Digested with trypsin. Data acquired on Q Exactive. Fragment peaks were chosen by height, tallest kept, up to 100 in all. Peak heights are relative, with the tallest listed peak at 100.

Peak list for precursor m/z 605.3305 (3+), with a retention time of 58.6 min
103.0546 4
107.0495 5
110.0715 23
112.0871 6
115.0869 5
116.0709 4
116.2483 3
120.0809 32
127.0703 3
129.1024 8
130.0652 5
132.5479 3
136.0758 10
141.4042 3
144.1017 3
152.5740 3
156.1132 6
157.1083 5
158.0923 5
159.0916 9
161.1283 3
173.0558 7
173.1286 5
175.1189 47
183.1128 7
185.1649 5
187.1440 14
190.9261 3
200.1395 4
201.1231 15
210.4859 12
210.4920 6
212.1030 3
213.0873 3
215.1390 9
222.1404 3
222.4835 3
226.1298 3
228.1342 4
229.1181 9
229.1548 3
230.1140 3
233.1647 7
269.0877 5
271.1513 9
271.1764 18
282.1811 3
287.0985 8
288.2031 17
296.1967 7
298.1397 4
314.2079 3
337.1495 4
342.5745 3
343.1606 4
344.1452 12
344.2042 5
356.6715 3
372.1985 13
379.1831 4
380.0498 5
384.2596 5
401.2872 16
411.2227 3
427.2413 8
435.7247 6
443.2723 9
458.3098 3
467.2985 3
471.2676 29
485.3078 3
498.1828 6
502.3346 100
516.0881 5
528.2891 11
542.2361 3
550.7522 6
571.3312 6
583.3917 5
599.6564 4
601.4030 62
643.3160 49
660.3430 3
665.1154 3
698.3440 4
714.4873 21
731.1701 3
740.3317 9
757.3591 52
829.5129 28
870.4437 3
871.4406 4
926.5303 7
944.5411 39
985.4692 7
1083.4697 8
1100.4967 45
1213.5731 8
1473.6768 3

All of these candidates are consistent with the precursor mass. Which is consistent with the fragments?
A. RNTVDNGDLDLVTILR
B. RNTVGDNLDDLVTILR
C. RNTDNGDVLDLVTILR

B.

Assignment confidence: 99%
Matched peaks: {"175.1189": "y1", "288.2031": "y2", "401.2872": "y3", "502.3346": "y4", "601.4030": "y5", "714.4873": "y6", "829.5129": "y7", "944.5411": "y8", "271.1513": "b2", "372.1985": "b3", "471.2676": "b4", "528.2891": "b5", "643.3160": "b6", "757.3591": "b7", "379.1831": "b7^2+", "870.4437": "b8", "435.7247": "b8^2+", "985.4692": "b9", "1100.4967": "b10", "550.7522": "b10^2+", "1213.5731": "b11", "157.1083": "y1-H2O", "158.0923": "y1-NH3", "271.1764": "y2-NH3", "384.2596": "y3-NH3", "485.3078": "y4-NH3", "583.3917": "y5-H2O", "926.5303": "y8-H2O", "740.3317": "b7-NH3", "1083.4697": "b10-NH3", "542.2361": "b10-NH3^2+", "698.3440": "b13-H2O^2+", "344.2042": "a3", "443.2723": "a4", "599.6564": "parent-NH3^3+", "173.0558": "internal GD", "173.1286": "internal TV-CO", "183.1128": "internal TV-H2O", "187.1440": "internal TI-CO", "200.1395": "internal NL-CO", "201.1231": "internal TV", "215.1390": "internal TI", "228.1342": "internal NL", "229.1181": "internal LD", "287.0985": "internal GDN", "296.1967": "internal LVT-H2O", "314.2079": "internal LVT", "343.1606": "internal DNL", "344.1452": "internal LDD", "112.0871": "immonium R-NH3", "871.4406": "b8 13C"}